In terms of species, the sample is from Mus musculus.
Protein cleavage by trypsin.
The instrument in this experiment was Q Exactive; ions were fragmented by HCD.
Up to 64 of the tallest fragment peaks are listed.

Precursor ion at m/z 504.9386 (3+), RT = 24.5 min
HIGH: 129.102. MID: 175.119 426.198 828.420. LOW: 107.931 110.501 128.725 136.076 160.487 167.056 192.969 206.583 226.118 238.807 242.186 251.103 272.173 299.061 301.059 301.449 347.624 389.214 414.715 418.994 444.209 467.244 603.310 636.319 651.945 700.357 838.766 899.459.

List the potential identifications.
LKEDKAPQVDVDR
Assignment confidence: secure, 99%

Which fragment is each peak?
| m/z | ion |
|---|---|
| 175.12 | y_1 |
| 242.19 | b_2 |
| 389.21 | y_3 |
| 414.72 | y_7^2+ |
| 444.21 | int. EDKA |
| 467.24 | y_12^3+ |
| 603.31 | y_5 |
| 636.32 | y_11^2+ |
| 700.36 | y_12^2+ |
| 828.42 | y_7 |
| 899.46 | y_8 |